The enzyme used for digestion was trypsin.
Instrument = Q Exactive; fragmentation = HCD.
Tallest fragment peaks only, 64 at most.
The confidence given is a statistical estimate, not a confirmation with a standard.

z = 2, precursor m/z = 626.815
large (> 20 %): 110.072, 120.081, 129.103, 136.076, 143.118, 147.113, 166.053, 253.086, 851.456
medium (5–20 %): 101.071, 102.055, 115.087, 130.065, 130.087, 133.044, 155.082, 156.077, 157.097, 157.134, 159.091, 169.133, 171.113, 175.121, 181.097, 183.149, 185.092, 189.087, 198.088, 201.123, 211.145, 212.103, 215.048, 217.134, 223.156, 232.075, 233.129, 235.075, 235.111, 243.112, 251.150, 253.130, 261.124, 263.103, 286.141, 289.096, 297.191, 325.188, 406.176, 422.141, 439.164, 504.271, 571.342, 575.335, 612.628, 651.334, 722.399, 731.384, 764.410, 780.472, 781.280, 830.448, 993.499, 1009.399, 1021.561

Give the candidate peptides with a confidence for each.
AC[+57.0215]GISLFDLEK (prob. 0.99)

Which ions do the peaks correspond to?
{"immonium E": 102.055, "immonium F": 120.081, "y1-H2O": 129.103, "y1-NH3": 130.087, "immonium C(cam)": 133.044, "y1": 147.113, "b2": 232.075, "b3": 289.096, "y4": 504.271, "y5": 651.334, "y6": 764.410, "y7": 851.456, "y9": 1021.561}

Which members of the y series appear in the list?
y1, y4, y5, y6, y7 and y9.